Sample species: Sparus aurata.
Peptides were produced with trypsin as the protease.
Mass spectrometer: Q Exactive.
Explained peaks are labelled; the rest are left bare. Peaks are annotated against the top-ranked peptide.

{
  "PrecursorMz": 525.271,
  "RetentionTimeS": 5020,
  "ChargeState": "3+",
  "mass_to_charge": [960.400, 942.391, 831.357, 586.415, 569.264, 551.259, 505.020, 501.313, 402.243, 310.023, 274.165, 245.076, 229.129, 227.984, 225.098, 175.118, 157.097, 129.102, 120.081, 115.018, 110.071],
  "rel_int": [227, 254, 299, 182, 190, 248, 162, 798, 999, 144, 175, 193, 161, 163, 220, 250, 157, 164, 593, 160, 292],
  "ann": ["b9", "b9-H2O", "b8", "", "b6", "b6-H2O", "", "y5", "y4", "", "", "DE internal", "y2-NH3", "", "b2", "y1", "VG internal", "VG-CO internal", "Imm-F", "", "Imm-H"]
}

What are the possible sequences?
HSGSVTFDEIVGVAR - almost certain